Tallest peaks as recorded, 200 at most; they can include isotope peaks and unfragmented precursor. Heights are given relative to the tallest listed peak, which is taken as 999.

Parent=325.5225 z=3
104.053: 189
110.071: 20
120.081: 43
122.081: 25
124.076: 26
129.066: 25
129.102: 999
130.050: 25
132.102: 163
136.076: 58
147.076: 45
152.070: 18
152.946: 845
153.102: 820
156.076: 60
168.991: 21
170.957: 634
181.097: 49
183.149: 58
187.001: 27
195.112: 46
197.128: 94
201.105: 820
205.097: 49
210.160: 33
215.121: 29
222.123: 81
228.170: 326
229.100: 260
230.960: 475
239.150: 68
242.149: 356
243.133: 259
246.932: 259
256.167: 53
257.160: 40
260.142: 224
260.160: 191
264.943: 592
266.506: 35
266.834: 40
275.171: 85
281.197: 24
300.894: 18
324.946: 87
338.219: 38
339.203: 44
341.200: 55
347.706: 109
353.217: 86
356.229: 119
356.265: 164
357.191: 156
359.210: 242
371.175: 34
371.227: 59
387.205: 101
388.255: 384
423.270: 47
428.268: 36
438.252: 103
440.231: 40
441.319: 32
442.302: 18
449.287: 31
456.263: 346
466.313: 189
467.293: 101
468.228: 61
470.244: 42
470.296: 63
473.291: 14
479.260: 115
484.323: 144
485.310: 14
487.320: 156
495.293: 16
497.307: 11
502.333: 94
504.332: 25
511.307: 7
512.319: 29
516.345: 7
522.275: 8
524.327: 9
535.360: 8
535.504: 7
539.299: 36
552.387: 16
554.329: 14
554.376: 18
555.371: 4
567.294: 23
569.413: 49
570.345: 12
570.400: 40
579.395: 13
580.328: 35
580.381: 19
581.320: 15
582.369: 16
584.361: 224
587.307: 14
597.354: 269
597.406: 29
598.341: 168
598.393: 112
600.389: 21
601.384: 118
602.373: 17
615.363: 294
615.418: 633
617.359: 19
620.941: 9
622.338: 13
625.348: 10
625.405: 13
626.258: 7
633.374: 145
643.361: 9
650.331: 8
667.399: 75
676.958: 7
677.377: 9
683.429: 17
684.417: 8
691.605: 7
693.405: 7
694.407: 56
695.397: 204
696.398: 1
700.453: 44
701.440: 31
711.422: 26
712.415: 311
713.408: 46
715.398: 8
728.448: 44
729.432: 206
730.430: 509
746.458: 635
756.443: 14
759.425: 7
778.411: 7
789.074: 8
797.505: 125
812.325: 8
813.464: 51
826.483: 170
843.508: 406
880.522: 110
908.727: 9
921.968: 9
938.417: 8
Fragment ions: 132.102 y1 +L, 260.160 y2 +Q, 388.255 y3 +K, 487.320 y4 +V, 615.418 y5 +K, 746.458 y6 +M, 843.508 y7 +P, 229.100 b2 +MP, 587.307 b5 +MKV, 715.398 b6 +K, 242.149 y2-H2O, 243.133 y2-NH3, 371.227 y3-NH3, 470.296 y4-NH3, 598.393 y5-NH3, 729.432 y6-NH3, 826.483 y7-NH3, 201.105 a2, 356.229 int(VKQ), 356.265 int(KVK), 359.210 int(MKV), 456.263 int(PMKV), 484.323 int(KVKQ), 584.361 int(PMKVK), 712.415 int(PMKVKQ), 104.053 immonium M
Suggested sequence: MPMKVKQL [almost certain, 99%]
Error: +0.4 ppm
Explained intensity: 38%
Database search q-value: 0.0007
From protein: Nuclear pore complex protein Nup205 (NUP205, Q92621)
Residues: 403-410
Taxon: Homo sapiens
Neutral mass: 973.546 Da
Order not shown by the fragments: none

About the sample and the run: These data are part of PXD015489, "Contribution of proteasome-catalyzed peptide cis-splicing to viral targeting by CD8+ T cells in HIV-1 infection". Species sampled: Homo sapiens. Sample details: strain: C8166; material: T cell line cells; treatment: uninfected; extract: HLA class I-bound peptides (W6/32 immunoprecipitation). Protease treatment was omitted before the peptides were measured. Note that the instrument was Orbitrap Fusion Lumos.